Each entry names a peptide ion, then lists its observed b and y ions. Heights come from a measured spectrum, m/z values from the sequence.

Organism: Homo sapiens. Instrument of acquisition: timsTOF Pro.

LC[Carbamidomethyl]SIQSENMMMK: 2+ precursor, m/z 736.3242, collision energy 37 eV
mass:274.12 | intensity:100 | ion:b2
mass:361.15 | intensity:88 | ion:b3
mass:409.19 | intensity:86 | ion:y3
mass:474.24 | intensity:56 | ion:b4
mass:602.30 | intensity:63 | ion:b5
mass:654.28 | intensity:50 | ion:y5
mass:783.32 | intensity:79 | ion:y6
mass:818.37 | intensity:52 | ion:b7
mass:870.35 | intensity:40 | ion:y7
mass:998.41 | intensity:49 | ion:y8
mass:1111.49 | intensity:8 | ion:y9
mass:1198.53 | intensity:42 | ion:y10

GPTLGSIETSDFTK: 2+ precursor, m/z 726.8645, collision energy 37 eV
mass:256.13 | intensity:69 | ion:b3
mass:698.34 | intensity:38 | ion:y6
mass:827.38 | intensity:100 | ion:y7
mass:856.44 | intensity:66 | ion:b9
mass:940.46 | intensity:45 | ion:y8
mass:1084.52 | intensity:59 | ion:y10

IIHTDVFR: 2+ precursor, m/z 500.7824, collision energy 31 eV
mass:322.19 | intensity:34 | ion:y2
mass:364.23 | intensity:45 | ion:b3
mass:421.26 | intensity:100 | ion:y3
mass:465.28 | intensity:52 | ion:b4
mass:536.28 | intensity:22 | ion:y4
mass:580.31 | intensity:41 | ion:b5
mass:637.33 | intensity:61 | ion:y5
mass:774.39 | intensity:63 | ion:y6
mass:887.47 | intensity:30 | ion:y7

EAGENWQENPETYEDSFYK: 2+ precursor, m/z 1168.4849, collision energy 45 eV
mass:501.19 | intensity:73 | ion:b5
mass:544.28 | intensity:72 | ion:y4
mass:659.30 | intensity:69 | ion:y5
mass:687.27 | intensity:80 | ion:b6
mass:788.35 | intensity:100 | ion:y6
mass:815.33 | intensity:55 | ion:b7
mass:944.37 | intensity:83 | ion:b8
mass:951.41 | intensity:34 | ion:y7
mass:1052.46 | intensity:40 | ion:y8
mass:1058.42 | intensity:43 | ion:b9
mass:1278.55 | intensity:85 | ion:y10
mass:1392.60 | intensity:66 | ion:y11
mass:1649.70 | intensity:34 | ion:y13

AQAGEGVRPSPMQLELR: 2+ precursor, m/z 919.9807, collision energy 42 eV
mass:613.29 | intensity:76 | ion:b7
mass:769.40 | intensity:100 | ion:b8
mass:866.45 | intensity:46 | ion:b9
mass:886.48 | intensity:47 | ion:y7
mass:1070.57 | intensity:77 | ion:y9
mass:1226.67 | intensity:35 | ion:y10

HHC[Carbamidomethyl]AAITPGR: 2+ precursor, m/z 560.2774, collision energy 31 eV
mass:275.13 | intensity:90 | ion:b2
mass:329.19 | intensity:71 | ion:y3
mass:430.24 | intensity:82 | ion:y4
mass:506.19 | intensity:66 | ion:b4
mass:577.23 | intensity:86 | ion:b5
mass:614.36 | intensity:44 | ion:y6
mass:685.40 | intensity:83 | ion:y7
mass:845.43 | intensity:100 | ion:y8
mass:945.44 | intensity:89 | ion:b9
mass:982.49 | intensity:40 | ion:y9

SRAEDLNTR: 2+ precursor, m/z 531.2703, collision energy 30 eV
mass:244.14 | intensity:89 | ion:b2
mass:503.29 | intensity:100 | ion:y4
mass:559.25 | intensity:58 | ion:b5
mass:618.32 | intensity:54 | ion:y5
mass:747.36 | intensity:25 | ion:y6
mass:786.37 | intensity:66 | ion:b7
mass:818.40 | intensity:20 | ion:y7

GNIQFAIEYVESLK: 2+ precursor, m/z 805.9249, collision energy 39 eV
mass:285.16 | intensity:29 | ion:b3
mass:347.23 | intensity:25 | ion:y3
mass:413.21 | intensity:23 | ion:b4
mass:476.27 | intensity:25 | ion:y4
mass:560.28 | intensity:38 | ion:b5
mass:575.34 | intensity:17 | ion:y5
mass:631.32 | intensity:24 | ion:b6
mass:738.40 | intensity:33 | ion:y6
mass:744.40 | intensity:33 | ion:b7
mass:867.45 | intensity:21 | ion:y7
mass:873.45 | intensity:27 | ion:b8
mass:980.53 | intensity:100 | ion:y8
mass:1036.51 | intensity:42 | ion:b9
mass:1051.57 | intensity:31 | ion:y9
mass:1198.64 | intensity:54 | ion:y10
mass:1326.69 | intensity:20 | ion:y11
mass:1439.78 | intensity:14 | ion:y12